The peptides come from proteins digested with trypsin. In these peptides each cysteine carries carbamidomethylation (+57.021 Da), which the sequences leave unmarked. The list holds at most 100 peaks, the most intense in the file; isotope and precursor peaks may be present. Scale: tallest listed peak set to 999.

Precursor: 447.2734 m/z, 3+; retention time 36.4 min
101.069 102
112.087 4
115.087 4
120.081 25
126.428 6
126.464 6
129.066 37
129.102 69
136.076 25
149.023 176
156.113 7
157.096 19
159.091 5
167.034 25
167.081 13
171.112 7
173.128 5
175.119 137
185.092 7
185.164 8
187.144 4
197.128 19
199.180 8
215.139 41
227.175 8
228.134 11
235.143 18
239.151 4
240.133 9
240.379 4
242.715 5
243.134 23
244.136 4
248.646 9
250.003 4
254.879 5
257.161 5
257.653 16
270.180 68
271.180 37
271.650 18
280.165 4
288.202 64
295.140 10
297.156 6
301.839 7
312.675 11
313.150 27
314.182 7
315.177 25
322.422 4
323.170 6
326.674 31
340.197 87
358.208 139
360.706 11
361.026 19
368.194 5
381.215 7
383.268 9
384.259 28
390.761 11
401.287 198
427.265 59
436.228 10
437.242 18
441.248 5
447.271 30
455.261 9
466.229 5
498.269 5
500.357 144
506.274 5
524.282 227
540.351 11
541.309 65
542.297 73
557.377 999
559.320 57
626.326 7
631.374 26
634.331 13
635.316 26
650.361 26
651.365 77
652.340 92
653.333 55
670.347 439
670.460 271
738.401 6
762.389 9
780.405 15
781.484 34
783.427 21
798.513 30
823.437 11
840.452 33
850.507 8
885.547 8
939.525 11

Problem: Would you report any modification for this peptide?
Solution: Modifications to report: none.

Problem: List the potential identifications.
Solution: KGATPSQIGVILR
Certainty: 99%

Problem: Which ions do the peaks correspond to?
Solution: 112.087 = immonium R-NH3; 120.081 = b3-H2O++; 129.066 = GA internal; 129.102 = GV-CO internal; 157.096 = GV internal; 167.081 = PS-H2O internal; 171.112 = IG internal; 175.119 = y1; 185.092 = PS internal; 199.180 = IL-CO internal; 227.175 = IL internal; 228.134 = b5++; 239.151 = b3-H2O; 240.133 = b3-NH3; 257.161 = b3; 270.180 = IGV internal; 271.650 = b6++; 288.202 = y2; 295.140 = PSQ-H2O internal; 313.150 = PSQ internal; 326.674 = b7-H2O++; 340.197 = b4-H2O; 358.208 = b4; 383.268 = IGVI internal; 384.259 = y3-NH3; 401.287 = y3; 427.265 = a5; 447.271 = prec+++; 455.261 = b5; 500.357 = y4; 524.282 = b6-H2O; 540.351 = y5-NH3; 542.297 = b6; 557.377 = y5; 652.340 = b7-H2O; 670.347 = b7; 670.460 = y6; 798.513 = y7; 823.437 = b9-NH3; 840.452 = b9; 885.547 = y8; 939.525 = b10

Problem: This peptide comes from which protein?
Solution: Small ribosomal subunit protein uS15 N-terminal domain-containing protein (SMACR_00420, A0A8S8ZUF8), residues 43 to 55.

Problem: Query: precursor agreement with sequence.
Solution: Against the calculated m/z of 447.2734, the error is 0.0 ppm.

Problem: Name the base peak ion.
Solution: m/z 557.377 corresponds to y5, i.e. the last 5 residues (GVILR), charge 1+.